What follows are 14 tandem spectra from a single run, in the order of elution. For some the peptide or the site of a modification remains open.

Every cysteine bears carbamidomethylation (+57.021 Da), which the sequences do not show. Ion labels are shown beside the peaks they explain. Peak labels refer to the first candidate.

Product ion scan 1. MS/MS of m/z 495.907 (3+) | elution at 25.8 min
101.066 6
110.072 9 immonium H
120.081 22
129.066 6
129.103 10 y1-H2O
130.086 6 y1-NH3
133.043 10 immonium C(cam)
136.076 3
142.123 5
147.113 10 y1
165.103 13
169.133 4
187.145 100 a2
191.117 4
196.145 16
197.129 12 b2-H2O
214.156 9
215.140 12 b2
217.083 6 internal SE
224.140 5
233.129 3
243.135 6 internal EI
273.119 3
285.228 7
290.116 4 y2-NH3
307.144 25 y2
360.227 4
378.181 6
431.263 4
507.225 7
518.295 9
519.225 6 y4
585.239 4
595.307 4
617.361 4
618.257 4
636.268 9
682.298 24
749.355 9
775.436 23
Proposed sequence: TISEIAHTNPDCK 90%
Apparently also in the isolation window: TLGTVSANVK (2+), giving 360.227 y3, 431.263 y4, 518.295 y5, 617.361 y6, 775.436 y8

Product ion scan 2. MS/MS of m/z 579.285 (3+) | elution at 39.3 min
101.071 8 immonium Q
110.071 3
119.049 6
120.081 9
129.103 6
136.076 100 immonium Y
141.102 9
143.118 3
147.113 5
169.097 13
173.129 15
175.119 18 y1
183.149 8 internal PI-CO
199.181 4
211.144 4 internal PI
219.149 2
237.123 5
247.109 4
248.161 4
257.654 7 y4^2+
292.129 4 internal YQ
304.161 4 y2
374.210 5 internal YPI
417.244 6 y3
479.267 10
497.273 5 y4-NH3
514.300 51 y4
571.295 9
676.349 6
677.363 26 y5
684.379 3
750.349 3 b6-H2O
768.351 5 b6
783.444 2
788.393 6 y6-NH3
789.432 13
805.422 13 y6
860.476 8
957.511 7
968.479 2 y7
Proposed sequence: M[Oxidation]KDLYTYQYPIER 99%

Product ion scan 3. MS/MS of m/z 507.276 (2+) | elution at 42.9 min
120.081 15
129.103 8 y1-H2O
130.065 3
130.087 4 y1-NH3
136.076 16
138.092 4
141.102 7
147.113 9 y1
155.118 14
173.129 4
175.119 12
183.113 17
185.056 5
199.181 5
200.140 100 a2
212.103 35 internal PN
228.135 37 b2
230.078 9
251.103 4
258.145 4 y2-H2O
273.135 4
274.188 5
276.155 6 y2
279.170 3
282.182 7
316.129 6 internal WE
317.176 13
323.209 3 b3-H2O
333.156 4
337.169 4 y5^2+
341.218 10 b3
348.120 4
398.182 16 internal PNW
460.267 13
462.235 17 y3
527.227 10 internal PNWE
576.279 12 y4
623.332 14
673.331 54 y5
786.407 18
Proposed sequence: NLIPNWEK 99%

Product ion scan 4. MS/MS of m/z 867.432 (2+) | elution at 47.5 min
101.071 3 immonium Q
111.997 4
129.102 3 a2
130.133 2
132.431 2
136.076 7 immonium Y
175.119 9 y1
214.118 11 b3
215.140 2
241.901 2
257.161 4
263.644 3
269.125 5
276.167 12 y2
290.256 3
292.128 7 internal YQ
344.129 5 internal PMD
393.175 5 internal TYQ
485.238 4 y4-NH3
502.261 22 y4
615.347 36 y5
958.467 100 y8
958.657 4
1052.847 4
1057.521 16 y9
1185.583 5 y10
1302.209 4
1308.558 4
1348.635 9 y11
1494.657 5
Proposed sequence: VGGATYQVPMDIPETR 99%

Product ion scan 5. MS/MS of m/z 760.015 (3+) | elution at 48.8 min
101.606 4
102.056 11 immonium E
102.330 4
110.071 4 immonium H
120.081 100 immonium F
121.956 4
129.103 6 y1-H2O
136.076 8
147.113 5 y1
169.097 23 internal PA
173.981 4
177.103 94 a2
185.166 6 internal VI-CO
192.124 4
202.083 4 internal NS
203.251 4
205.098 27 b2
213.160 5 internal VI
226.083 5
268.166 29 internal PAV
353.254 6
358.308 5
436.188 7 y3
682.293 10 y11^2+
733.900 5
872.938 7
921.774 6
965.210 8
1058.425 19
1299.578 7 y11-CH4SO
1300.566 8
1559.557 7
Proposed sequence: GFENSPAVILQGHM[Oxidation]DMVCEK 35%; alternatively GFENSPAVILQGHMDM[Oxidation]VCEK 25%; alternatively something unlisted 40%

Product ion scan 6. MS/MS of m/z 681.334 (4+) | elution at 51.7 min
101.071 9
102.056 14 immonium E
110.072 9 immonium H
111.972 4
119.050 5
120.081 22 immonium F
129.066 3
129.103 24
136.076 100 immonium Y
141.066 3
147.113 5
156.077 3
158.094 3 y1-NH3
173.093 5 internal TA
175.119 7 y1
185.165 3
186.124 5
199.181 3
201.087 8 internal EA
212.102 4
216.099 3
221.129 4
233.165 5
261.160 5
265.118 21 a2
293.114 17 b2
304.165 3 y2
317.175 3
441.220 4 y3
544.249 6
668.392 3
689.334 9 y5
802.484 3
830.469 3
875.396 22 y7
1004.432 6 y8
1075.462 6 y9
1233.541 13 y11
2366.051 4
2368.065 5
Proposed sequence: YEAELKPIM[Oxidation]GEVIGTAEGEFTHER 90%

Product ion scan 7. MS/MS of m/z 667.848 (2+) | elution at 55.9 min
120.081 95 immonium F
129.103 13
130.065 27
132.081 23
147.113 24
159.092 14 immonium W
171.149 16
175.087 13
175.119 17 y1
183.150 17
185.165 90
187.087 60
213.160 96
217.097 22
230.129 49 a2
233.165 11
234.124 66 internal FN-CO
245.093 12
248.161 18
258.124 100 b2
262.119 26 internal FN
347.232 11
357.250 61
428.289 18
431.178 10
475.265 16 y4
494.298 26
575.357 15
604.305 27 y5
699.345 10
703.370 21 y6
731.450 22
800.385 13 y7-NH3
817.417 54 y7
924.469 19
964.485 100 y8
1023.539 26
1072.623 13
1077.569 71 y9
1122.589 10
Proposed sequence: AWLFNVENSVR 99%
Apparently also in the isolation window: VLVVDDSIFVTK (2+), giving 147.113 y1, 213.160 b2, 248.161 y2, 347.232 y3, 494.298 y4, 924.469 y8, 1023.539 y9

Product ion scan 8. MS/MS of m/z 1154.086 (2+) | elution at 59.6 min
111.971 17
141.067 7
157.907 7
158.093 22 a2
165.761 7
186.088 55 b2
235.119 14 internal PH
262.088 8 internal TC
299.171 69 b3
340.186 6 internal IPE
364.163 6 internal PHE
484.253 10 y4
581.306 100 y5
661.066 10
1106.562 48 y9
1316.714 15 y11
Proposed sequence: NAIVFTCANPIPEIWPHEAK 90%

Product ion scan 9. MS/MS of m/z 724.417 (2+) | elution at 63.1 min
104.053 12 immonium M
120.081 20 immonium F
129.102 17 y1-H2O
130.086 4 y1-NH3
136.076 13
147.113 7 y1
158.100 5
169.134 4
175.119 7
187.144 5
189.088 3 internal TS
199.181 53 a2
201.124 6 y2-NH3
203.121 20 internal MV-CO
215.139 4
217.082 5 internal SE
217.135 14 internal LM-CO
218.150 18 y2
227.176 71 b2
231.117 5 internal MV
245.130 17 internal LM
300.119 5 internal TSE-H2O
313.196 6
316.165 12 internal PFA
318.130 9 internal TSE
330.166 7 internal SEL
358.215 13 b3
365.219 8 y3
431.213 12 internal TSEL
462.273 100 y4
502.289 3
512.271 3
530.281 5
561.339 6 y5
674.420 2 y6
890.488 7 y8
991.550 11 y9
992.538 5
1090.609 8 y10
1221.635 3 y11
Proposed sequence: ILMVTSELVPFAK 99%

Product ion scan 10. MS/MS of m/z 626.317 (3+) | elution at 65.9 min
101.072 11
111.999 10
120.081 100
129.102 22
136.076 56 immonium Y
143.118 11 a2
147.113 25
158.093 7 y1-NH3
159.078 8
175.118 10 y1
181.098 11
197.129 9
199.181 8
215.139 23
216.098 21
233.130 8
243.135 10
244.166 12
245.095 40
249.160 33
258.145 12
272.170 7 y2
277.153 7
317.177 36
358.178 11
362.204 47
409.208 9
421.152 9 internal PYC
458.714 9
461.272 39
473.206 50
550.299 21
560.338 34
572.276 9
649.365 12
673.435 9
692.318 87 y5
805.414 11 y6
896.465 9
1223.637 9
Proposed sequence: GLLYEGYYILPYCPR 90%

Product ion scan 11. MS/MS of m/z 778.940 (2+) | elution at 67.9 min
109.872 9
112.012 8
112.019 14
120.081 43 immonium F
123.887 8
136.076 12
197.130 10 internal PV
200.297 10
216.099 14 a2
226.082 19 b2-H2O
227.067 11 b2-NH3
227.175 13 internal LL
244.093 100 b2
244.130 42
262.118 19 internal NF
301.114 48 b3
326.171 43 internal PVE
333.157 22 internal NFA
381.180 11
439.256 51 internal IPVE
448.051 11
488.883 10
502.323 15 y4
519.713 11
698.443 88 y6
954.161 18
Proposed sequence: NEGINFAIPVELLK 90%

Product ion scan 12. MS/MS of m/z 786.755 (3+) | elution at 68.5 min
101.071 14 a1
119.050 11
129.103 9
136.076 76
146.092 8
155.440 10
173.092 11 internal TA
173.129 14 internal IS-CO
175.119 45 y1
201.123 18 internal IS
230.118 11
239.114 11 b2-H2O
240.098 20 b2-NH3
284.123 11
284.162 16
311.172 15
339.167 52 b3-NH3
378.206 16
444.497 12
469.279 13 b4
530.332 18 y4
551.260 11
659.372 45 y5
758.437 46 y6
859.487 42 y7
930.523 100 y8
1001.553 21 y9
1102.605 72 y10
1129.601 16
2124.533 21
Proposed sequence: QQVISQAASITETAATVEEIIR 90%

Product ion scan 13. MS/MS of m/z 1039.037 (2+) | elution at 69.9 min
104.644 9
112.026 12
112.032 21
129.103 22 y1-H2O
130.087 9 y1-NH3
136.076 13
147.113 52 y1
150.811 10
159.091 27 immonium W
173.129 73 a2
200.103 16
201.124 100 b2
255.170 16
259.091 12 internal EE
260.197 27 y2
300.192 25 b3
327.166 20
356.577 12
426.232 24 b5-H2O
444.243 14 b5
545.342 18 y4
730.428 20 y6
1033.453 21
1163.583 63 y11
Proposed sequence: SLVSGVEELGGGFDNAWVIK 90%

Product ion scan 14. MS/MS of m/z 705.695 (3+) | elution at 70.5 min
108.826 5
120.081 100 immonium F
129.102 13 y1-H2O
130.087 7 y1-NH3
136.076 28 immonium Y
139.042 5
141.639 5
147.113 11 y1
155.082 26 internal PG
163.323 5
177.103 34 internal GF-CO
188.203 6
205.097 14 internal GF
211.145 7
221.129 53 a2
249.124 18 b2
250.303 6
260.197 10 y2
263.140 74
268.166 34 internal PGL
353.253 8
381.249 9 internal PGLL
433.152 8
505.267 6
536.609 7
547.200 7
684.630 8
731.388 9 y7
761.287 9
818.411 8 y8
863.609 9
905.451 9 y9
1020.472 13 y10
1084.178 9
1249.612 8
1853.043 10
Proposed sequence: TFYPGLLVGFDSSDDAAVIK 90%

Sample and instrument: The sample: organism: Treponema pedis; material: cell pellet. Cleaved with trypsin. Acquired on Q Exactive.